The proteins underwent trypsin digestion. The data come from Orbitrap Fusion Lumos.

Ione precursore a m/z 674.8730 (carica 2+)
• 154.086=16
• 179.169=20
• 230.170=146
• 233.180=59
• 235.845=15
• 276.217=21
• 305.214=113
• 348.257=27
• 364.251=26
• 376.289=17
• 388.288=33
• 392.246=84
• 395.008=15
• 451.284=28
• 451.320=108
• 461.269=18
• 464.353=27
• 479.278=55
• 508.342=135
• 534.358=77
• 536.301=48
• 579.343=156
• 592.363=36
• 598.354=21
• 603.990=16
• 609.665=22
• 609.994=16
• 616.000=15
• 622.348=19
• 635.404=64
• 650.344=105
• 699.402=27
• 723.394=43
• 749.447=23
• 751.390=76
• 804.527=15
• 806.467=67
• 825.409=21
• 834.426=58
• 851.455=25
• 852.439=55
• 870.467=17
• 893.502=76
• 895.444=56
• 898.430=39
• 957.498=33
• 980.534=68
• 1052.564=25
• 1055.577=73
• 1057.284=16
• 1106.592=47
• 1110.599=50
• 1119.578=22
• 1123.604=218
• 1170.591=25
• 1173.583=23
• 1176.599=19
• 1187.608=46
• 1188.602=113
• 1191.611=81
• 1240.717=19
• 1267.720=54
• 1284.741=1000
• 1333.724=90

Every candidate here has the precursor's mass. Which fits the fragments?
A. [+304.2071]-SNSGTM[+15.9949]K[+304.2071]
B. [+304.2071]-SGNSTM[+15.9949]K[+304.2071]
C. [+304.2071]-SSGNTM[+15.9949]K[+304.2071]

C fits best. Looking at matched b and y ions, we get 8 for A, 8 for B and 11 for C.

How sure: very high, 99%
Peak annotations:
tag ion	305.214
a1	364.251
b1	392.246
a2	451.284
y1	451.320
b2-H2O	461.269
b2	479.278
y2-CH4SO	534.358
b3	536.301
y2	598.354
a4	622.348
y3-CH4SO	635.404
b4	650.344
y3	699.402
a5	723.394
y4-CH4SO	749.447
b5	751.390
y5-CH4SO	806.467
b6-CH4SO	834.426
y5	870.467
y6-CH4SO	893.502
b6	898.430
y6	957.498